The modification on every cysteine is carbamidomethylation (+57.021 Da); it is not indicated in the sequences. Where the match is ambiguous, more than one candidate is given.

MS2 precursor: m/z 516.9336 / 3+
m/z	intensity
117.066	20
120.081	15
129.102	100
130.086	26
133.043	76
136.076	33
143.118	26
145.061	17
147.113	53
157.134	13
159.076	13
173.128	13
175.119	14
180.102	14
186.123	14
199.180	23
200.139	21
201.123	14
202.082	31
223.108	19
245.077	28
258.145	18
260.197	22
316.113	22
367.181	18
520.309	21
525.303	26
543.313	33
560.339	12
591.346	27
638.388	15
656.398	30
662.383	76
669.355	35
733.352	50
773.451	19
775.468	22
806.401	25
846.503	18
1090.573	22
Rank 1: GSSNIDEAIAASTGKK - 0.99
PTMs: none
Monoisotopic mass: 1547.7791 Da
Precursor mass error: -0.1 ppm
Intensity explained: 39%
Bonds covered: 8 of 15
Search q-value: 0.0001
Measured neutral mass: 1547.779 Da
Explained peaks:
a2 117.07
y1-H2O 129.10
y1-NH3 130.09
b2 145.06
y1 147.11
internal DEA 316.11
y5 520.31
y6 591.35
y7 662.38
y8 775.47
y9 846.50
y11 1090.57

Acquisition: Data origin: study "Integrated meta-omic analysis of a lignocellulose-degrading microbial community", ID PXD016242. Cleaved with trypsin. Mass spectrometer Q Exactive, fragmentation HCD.